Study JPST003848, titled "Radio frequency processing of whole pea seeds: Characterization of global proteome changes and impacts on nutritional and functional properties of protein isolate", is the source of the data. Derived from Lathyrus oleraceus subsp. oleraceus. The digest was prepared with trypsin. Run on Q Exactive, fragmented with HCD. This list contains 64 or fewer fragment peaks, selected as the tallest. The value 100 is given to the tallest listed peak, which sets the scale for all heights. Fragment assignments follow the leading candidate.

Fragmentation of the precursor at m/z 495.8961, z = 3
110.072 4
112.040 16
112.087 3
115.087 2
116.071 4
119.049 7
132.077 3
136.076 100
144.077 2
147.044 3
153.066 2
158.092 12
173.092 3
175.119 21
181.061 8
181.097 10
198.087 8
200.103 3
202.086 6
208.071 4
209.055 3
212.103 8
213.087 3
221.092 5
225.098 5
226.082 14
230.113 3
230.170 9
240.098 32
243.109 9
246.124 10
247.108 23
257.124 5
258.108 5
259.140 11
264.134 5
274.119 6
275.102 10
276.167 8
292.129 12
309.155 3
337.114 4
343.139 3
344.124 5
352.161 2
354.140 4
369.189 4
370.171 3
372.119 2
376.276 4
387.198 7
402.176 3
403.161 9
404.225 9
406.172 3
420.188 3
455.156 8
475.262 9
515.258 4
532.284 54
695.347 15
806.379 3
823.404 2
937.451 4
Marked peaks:
mz,ion
175.119,y1
276.167,y2
404.225,y3
475.262,y4
532.284,y5
695.347,y6
823.404,y7
937.451,y8
258.108,b2
158.092,y1-NH3
259.140,y2-NH3
387.198,y3-NH3
515.258,y5-NH3
806.379,y7-NH3
240.098,b2-H2O
403.161,b3-H2O
230.113,a2
200.103,internal-AQ
221.092,internal-YG
243.109,internal-QN
257.124,internal-GAQ
264.134,internal-QY-CO
292.129,internal-QY
406.172,internal-YQN
420.188,internal-QYQ
112.087,Imm-R-NH3
136.076,Imm-Y
Putative peptide: [Acetyl]-SQYQNQYGAQTR
Certainty: 0.99
Modified residues: acetylation on the N-terminus
Molecular formula: C62H92N20O23
Theoretical neutral mass: 1484.6644 Da
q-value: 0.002
Protein's organism: Pisum sativum
Measured neutral mass: 1484.666 Da